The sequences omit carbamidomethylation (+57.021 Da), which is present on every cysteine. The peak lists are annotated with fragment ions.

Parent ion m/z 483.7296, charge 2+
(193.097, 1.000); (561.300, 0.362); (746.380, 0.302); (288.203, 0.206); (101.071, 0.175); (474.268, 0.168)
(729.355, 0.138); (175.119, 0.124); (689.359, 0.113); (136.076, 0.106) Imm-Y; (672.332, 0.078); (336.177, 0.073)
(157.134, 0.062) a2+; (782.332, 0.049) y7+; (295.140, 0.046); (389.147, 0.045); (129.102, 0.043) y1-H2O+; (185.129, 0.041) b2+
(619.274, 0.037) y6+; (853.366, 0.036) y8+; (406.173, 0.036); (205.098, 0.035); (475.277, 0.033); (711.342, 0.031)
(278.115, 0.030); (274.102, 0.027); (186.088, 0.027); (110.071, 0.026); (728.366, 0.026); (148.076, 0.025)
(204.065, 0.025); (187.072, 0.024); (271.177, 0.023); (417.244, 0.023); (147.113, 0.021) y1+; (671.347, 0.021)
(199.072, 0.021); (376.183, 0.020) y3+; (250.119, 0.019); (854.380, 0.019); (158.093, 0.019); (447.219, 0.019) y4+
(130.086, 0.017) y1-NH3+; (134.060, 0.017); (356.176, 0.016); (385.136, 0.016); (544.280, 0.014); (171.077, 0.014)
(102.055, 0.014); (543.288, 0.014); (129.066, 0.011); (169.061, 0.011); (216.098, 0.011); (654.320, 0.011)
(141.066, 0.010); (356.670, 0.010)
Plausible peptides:
1) IAYGDANDK	very likely, 90%
Chemical formula: C41H63N11O16; Backbone bonds with an ion: 6 of 8; Residues the ladder does not order: G4-D5, N7-D8

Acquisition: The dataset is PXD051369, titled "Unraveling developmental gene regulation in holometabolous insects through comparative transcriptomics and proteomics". Species sampled: Bombyx mori. Sample conditions: material: whole animal; time: egg, freshly laid (white); stage: egg. Enzyme: trypsin. Fragment spectra were generated by HCD and measured on Orbitrap Exploris 480.